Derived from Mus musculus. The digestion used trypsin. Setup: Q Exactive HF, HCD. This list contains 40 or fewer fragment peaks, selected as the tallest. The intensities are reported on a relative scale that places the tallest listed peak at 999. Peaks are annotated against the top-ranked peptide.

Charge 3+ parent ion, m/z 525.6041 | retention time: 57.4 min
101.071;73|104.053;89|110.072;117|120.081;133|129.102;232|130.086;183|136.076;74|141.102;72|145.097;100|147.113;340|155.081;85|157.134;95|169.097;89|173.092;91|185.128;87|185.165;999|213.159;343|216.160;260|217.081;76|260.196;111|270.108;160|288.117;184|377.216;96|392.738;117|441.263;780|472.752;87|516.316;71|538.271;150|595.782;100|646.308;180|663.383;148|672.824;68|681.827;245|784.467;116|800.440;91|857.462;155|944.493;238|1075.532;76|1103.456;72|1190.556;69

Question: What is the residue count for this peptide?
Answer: Number of residues: 14.

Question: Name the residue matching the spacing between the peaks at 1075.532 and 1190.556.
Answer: Observed 115.024, residue mass 115.027, matched to aspartate (D).

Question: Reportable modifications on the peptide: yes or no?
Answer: Nope.

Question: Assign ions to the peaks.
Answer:
| m/z | ion |
|---|---|
| 147.113 | y1 +K |
| 260.196 | y2 +I |
| 516.316 | y4 +QQ |
| 663.383 | y5 +F |
| 800.440 | y6 +H |
| 857.462 | y7 +G |
| 944.493 | y8 +S |
| 472.752 | y8++ |
| 1075.532 | y9 +M |
| 538.271 | y9++ |
| 1190.556 | y10 +D |
| 595.782 | y10++ |
| 646.308 | y11++ +T |
| 681.827 | y12++ +A |
| 213.159 | b2 +VL |
| 129.102 | y1-H2O |
| 130.086 | y1-NH3 |
| 672.824 | y12-H2O++ |
| 185.165 | a2 |
| 145.097 | internal AT-CO |
| 155.081 | internal AT-H2O |
| 157.134 | internal LA-CO |
| 173.092 | internal AT |
| 185.128 | internal LA |
| 217.081 | internal TD |
| 270.108 | internal ATD-H2O |
| 288.117 | internal ATD |
| 101.071 | immonium Q |
| 104.053 | immonium M |
| 110.072 | immonium H |
| 120.081 | immonium F |

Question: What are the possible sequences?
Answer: VLATDMSGHFQQIK
Posterior probability: 0.99

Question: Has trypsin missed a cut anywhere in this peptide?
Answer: No missed cleavages.

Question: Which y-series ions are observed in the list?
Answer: y1, y2, y4, y5, y6, y7, y8, y9, y10, y11 and y12.

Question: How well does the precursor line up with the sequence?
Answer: Calc. m/z 525.6047, error -1.1 ppm.

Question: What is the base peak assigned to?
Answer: The peak at m/z 185.165 comes from a2, that is, the first 2 residues (VL), charge 1+, minus CO.